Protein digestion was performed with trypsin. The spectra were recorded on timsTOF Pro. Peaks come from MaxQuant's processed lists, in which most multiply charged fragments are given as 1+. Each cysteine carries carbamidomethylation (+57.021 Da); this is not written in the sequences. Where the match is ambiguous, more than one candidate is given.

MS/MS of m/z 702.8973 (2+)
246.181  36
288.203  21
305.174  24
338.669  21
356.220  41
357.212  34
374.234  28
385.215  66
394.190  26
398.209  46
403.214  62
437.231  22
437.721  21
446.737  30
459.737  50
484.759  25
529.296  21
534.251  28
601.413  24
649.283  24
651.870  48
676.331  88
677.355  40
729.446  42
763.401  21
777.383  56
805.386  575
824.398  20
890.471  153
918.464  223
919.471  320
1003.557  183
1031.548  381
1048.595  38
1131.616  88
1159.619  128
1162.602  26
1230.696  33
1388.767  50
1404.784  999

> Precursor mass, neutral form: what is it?
Applying (m/z − 1.00728) × 2 yields 1403.780 Da.

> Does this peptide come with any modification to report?
No modification to report.

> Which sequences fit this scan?
1. LRDYQELLQVK - 99%

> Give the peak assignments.
1404.784 → parent
805.386 → b6
1031.548 → b8
918.464 → b7
1003.557 → y8-17
890.471 → a7
1159.619 → b9
676.331 → b5
1131.616 → a9
385.215 → b3
777.383 → a6
459.737 → b7^2
729.446 → y6
356.220 → y6-18^2
246.181 → y2
357.212 → y3-17
534.251 → internal YQEL
374.234 → y3
394.190 → b6-18^2
338.669 → b5^2

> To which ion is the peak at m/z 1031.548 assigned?
The signal at m/z 1031.548 corresponds to b8, namely the first 8 residues (LRDYQELL), charge 1+.